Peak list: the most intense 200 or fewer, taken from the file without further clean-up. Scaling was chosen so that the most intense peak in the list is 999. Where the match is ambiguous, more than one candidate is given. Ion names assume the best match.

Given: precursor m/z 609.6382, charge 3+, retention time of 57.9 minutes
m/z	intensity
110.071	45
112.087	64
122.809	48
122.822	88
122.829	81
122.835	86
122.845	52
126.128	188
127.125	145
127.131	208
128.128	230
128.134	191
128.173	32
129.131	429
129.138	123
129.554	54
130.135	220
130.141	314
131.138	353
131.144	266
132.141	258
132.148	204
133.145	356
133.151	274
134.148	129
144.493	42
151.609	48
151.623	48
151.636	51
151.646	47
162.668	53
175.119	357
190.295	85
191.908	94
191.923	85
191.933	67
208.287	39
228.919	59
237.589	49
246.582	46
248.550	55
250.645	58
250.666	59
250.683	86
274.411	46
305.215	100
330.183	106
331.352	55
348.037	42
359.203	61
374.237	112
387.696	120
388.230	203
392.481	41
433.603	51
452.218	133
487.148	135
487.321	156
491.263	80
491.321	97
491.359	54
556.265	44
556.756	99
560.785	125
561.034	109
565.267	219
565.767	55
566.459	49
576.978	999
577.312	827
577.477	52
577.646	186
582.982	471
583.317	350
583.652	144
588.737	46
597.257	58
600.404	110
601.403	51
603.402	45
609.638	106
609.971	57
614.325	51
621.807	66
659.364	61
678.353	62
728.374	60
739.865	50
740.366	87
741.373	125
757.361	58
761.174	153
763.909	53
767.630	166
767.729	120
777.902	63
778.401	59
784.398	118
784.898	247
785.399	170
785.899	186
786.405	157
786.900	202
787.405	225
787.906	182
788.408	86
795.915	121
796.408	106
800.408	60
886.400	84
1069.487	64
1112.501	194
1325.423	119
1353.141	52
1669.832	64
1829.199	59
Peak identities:
| m/z | ion |
|---|---|
| 175.119 | y1 |
| 388.230 | y3 |
| 659.364 | y5 |
| 330.183 | y5 2+ |
| 387.696 | y6 2+ |
| 452.218 | y7 2+ |
| 565.267 | y9 2+ |
| 621.807 | y10 2+ |
| 678.353 | y11 2+ |
| 757.361 | y6-NH3 |
| 886.400 | y7-NH3 |
| 1112.501 | y9-NH3 |
| 556.265 | y9-H2O 2+ |
| 556.756 | y9-NH3 2+ |
| 487.321 | b2-H3PO4 |
| 600.404 | b3-H3PO4 |
| 728.374 | b10-H3PO4 2+ |
| 777.902 | b11-H3PO4 2+ |
| 576.978 | parent-H3PO4 3+ |
| 609.638 | parent 3+ |
| 112.087 | imm R-NH3 |
| 305.215 | intact tag |
| 126.128 | reporter |
| 127.125 | reporter |
| 127.131 | reporter |
| 128.128 | reporter |
| 128.134 | reporter |
| 129.131 | reporter |
| 129.138 | reporter |
| 130.135 | reporter |
| 130.141 | reporter |
| 131.138 | reporter |
| 131.144 | reporter |
| 132.141 | reporter |
| 132.148 | reporter |
| 133.145 | reporter |
| 133.151 | reporter |
| 134.148 | reporter |
| 565.767 | y9 2+ M+1 |
| 577.312 | parent-H3PO4 3+ M+1 |
| 577.646 | parent-H3PO4 3+ M+2 |
| 601.403 | b3-H3PO4 M+1 |
| 609.971 | parent 3+ M+1 |
| 778.401 | b11-H3PO4 2+ M+1 |
Candidates:
1. (+304.21)-S(+79.97)LLPEEDRDNVR | very high
Mods: a TMTpro tag on the N-terminus and phosphorylation on S1 | Elemental formula: C67[13C]7H125N20[15N]2O29P | Theoretical neutral mass: 1825.8896 Da | Precursor error: +1.7 ppm | Matched intensity: 56% | Bond coverage: 8 of 11 | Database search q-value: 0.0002 | Protein: FHF complex subunit HOOK-interacting protein 1B (Fhip1b, Q3U2I3) | Residues the ladder does not order: P4-E5, R8-D9, N10-V11

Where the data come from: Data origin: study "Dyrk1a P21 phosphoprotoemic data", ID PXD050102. Organism(s): Mus musculus. Recorded for this sample: material: whole brain; time: postnatal day 21; extract: phosphopeptide immunoaffinity enrichment. The peptides result from digestion with trypsin. Instrument: Orbitrap Fusion; fragmentation: HCD.